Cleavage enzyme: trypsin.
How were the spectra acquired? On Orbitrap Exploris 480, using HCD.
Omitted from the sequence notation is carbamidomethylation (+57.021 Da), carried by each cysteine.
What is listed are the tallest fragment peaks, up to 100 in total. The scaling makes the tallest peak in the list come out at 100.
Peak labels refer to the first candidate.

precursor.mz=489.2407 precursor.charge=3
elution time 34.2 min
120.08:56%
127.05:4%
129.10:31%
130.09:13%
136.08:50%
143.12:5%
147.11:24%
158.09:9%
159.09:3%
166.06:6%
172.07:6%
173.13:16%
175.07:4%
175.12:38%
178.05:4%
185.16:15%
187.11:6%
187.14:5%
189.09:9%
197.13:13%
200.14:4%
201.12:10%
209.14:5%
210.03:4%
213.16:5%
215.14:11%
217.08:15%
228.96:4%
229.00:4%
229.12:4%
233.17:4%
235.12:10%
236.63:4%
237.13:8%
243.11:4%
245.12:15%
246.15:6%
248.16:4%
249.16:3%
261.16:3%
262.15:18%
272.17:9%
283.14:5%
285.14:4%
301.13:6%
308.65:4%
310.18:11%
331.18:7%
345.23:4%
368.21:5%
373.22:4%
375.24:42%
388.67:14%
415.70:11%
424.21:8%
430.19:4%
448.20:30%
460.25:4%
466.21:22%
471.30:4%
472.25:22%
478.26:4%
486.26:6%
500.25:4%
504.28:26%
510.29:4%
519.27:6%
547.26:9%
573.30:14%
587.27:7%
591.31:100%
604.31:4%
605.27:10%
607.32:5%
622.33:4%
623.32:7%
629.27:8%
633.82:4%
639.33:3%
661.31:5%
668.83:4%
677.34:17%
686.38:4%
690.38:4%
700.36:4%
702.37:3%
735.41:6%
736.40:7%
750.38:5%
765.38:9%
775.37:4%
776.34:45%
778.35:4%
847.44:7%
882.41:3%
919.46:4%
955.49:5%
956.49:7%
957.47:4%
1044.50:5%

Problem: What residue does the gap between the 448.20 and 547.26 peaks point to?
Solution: The peaks are 99.06 apart, matching valine (V) with residue mass 99.07.

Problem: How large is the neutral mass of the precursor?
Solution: From (m/z − 1.00728) × 3 we get 1464.700 Da.

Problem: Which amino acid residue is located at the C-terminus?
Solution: Arginine, written R.

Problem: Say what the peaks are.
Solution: 175.12 y1; 262.15 y2; 375.24 y3; 504.28 y4; 591.31 y5; 690.38 y6; 919.46 y8; 448.20 b3; 547.26 b4; 661.31 b5; 776.34 b6; 388.67 b6^2+; 158.09 y1-NH3; 245.12 y2-NH3; 573.30 y5-H2O; 430.19 b3-H2O; 283.14 a2; 519.27 a4; 173.13 IS-CO internal; 187.11 VS internal; 189.09 SE-CO internal; 201.12 IS internal; 209.14 HV-CO internal; 217.08 SE internal; 237.13 HV internal; 301.13 YH internal; 466.21 HVND internal; 120.08 imm. F; 136.08 imm. Y

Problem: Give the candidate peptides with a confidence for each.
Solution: FYHVNDVSEISR
Match probability: 99%

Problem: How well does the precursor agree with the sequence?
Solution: The expected m/z is 489.2405, making the error +0.4 ppm.

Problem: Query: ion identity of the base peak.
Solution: Assignment for m/z 591.31: y5, i.e. the last 5 residues (SEISR), charge 1+.

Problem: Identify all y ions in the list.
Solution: y1, y2, y3, y4, y5, y6 and y8.

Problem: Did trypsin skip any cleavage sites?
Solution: None.